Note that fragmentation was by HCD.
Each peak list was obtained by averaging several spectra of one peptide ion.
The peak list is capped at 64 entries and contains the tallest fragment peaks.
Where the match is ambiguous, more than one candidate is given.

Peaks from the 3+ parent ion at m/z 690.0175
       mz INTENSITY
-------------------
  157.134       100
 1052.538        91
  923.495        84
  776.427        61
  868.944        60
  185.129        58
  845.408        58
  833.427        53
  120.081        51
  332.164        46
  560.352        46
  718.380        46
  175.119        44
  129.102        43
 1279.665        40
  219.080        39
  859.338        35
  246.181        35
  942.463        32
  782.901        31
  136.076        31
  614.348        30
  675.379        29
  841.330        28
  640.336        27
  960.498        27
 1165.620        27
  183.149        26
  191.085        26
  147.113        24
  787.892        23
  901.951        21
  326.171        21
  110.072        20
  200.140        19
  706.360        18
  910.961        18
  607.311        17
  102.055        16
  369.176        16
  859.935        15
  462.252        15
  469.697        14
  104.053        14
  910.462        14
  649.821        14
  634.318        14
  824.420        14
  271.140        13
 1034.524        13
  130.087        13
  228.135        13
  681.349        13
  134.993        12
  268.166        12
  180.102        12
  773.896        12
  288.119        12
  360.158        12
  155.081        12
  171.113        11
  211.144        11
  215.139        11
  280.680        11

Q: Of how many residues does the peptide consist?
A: Residues: 19.

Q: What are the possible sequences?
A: ALM(ox)ATEGVNIEFTDSGIKR
Chance of being right: 0.99
Alternative assignments: nothing close

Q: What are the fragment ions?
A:
157.134 a2
1052.538 y9
923.495 y8
776.427 y7
868.944 y16 2+
185.129 b2
833.427 y15 2+
120.081 imm(F)
332.164 b3
560.352 y5
718.380 y13 2+
175.119 y1
1279.665 y11
219.080 internal-M(ox)A
942.463 y17 2+
782.901 y14 2+
675.379 y6
640.336 y11 2+
1165.620 y10
191.085 internal-M(ox)A-CO
200.140 y3-NH3 2+
910.961 y17-CH4SO 2+ isotope
102.055 imm(E)
859.935 y16-H2O 2+
462.252 y8 2+
104.053 imm(M)
910.462 y17-CH4SO 2+
824.420 y15-H2O 2+
271.140 internal-GVN
1034.524 y9-H2O
228.135 internal-NI
268.166 b3-CH4SO
773.896 y14-H2O 2+
288.119 internal-TEG
171.113 internal-GI
280.680 y5 2+